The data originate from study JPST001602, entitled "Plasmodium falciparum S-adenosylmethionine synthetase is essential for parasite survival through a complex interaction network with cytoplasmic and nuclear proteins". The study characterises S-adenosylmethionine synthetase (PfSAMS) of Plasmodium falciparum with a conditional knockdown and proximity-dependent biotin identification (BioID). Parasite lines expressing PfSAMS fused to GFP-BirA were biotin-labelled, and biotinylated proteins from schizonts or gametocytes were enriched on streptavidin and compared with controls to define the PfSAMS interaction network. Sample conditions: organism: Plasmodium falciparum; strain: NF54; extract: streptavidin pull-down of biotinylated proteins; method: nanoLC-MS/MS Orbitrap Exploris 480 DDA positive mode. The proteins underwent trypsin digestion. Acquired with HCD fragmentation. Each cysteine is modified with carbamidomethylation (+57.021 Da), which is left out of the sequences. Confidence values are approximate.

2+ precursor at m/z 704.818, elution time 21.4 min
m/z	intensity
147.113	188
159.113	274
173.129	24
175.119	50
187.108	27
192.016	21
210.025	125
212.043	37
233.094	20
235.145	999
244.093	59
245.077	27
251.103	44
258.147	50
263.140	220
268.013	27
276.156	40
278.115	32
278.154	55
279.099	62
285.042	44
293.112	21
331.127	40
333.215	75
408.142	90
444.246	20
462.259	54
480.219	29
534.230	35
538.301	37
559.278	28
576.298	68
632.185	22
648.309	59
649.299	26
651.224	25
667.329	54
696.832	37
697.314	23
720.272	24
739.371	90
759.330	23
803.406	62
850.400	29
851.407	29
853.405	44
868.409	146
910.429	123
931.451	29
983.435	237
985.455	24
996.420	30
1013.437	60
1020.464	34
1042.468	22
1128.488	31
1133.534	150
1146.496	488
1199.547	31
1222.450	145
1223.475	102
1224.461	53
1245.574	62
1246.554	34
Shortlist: {"YVYDEYNESVK": "high, 99%"}
Formula: C64H89N13O23; Share of listed intensity explained: 65%; Measured neutral mass: 1407.621 Da; Order not shown by the fragments: S9-V10
Fragment matches: 147.113 -> y1 | 333.215 -> y3 | 462.259 -> y4 | 576.298 -> y5 | 739.371 -> y6 | 868.409 -> y7 | 983.435 -> y8 | 1146.496 -> y9 | 1245.574 -> y10 | 263.140 -> b2 | 444.246 -> y4-H2O | 559.278 -> y5-NH3 | 850.400 -> y7-H2O | 1128.488 -> y9-H2O | 235.145 -> a2 | 159.113 -> internal-SV-CO | 187.108 -> internal-SV | 244.093 -> internal-NE | 245.077 -> internal-DE | 251.103 -> internal-YD-CO | 278.115 -> internal-YN | 279.099 -> internal-YD | 293.112 -> internal-EY | 331.127 -> internal-NES | 408.142 -> internal-YDE | 851.407 -> y7-H2O isotope